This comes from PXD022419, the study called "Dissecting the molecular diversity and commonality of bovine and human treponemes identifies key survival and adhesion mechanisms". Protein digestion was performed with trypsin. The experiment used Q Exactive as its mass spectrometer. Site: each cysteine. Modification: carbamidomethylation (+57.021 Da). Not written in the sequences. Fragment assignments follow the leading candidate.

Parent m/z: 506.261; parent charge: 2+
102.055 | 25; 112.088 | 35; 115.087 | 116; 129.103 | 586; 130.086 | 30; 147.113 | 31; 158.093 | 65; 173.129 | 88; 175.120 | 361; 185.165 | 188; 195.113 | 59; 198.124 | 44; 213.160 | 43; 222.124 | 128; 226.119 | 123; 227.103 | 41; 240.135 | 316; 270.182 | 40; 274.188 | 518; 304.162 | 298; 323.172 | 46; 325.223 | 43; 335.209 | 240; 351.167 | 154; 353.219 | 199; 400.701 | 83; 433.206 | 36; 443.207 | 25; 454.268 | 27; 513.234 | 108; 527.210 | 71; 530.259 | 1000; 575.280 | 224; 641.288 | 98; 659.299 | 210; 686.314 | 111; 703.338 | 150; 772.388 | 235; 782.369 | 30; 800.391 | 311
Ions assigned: 175.120 is y1, 304.162 is y2, 433.206 is y3, 530.259 is y4, 659.299 is y5, 772.388 is y6, 240.135 is b2, 353.219 is b3, 158.093 is y1-NH3, 513.234 is y4-NH3, 641.288 is y5-H2O, 222.124 is b2-H2O, 335.209 is b3-H2O, 325.223 is a3, 227.103 is internal EP, 102.055 is immonium E, 112.088 is immonium R-NH3
Ranked matches:
1. (pyro)-QKLEPEER (prob. 99%)
Modifications: cyclisation to pyroglutamate on the N-terminus | Intensity explained: 53% | Source protein: Serine--tRNA ligase (serS, A0A0B7GRK3) | Protein positions: 64-71 | Residues the ladder does not order: Q1-K2